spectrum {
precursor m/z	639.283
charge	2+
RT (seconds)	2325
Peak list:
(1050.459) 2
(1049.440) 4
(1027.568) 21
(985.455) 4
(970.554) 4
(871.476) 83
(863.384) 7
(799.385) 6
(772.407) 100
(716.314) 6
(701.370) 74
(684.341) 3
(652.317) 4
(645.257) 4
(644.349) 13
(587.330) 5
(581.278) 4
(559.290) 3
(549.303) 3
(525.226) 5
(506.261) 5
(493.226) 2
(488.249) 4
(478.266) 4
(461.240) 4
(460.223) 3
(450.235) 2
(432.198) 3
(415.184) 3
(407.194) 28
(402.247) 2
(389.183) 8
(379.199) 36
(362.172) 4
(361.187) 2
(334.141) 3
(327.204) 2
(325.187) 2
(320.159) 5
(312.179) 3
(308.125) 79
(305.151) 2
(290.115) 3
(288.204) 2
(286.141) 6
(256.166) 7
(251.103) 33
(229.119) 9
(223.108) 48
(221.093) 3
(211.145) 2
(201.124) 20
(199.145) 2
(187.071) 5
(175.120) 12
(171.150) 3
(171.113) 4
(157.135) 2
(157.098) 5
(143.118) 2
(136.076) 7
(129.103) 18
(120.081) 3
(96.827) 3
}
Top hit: DLGEFAGM[Oxidation]EHR
Confidence in the match: 90%
Modified residues: oxidation on M8 | Chemical formula: C53H80N16O19S | Monoisotopic mass: 1276.5506 Da | Intensity explained: 13% | From protein: non-specific serine/threonine protein kinase (Esi_0060_0082, D8LQT3) | Protein's organism: Ectocarpus siliculosus
Annotated peaks: immonium F (120.081) | y1 (175.120) | a2 (201.124) | b2 (229.119) | b3 (286.141) | y2 (312.179) | b4 (415.184) | y7++ (432.198) | y9-CH4SO++ (493.226) | y9++ (525.226) | y5-CH4SO (581.278) | y6-CH4SO (652.317) | y6 (716.314) | y7-CH4SO (799.385) | y7 (863.384) | y9-CH4SO (985.455)

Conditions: The biological material was derived from Ectocarpus siliculosus. Digestion protease: trypsin. Note that the data were acquired on Q Exactive HF-X with HCD fragmentation.